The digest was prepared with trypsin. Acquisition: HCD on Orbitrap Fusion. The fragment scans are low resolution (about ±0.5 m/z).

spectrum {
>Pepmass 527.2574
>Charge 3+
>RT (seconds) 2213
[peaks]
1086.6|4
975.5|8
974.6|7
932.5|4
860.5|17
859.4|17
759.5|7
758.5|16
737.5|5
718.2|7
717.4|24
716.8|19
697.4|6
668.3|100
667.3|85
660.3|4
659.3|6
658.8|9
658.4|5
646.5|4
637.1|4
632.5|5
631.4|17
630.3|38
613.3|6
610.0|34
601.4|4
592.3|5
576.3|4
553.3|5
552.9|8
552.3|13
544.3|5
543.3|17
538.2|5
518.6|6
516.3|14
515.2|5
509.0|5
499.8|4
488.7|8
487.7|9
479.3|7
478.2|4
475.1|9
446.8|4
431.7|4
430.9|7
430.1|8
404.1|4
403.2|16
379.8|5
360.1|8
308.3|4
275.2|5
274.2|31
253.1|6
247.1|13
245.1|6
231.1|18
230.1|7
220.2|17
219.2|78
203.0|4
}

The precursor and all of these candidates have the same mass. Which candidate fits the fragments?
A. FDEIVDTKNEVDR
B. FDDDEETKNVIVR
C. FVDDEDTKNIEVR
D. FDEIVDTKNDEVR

C, i.e. FVDDEDTKNIEVR. Matches among the b and y ions: 8 for A, 5 for B, 15 for C and 10 for D.

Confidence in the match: confident, 99%
Labelled peaks: 219.2 [a2], 247.1 [b2], 274.2 [y2], 379.8 [y6²⁺], 403.2 [y3], 404.1 [y3 13C], 430.1 [y7²⁺], 487.7 [y8²⁺], 516.3 [y4], 543.3 [y9-H2O²⁺], 552.3 [y9²⁺], 610.0 [y10²⁺], 613.3 [y5-NH3], 630.3 [y5], 631.4 [y5 13C], 658.8 [y11-NH3²⁺ or y11-H2O²⁺], 667.3 [y11²⁺], 716.8 [y12²⁺], 758.5 [y6], 759.5 [y6 13C], 859.4 [y7], 974.6 [y8]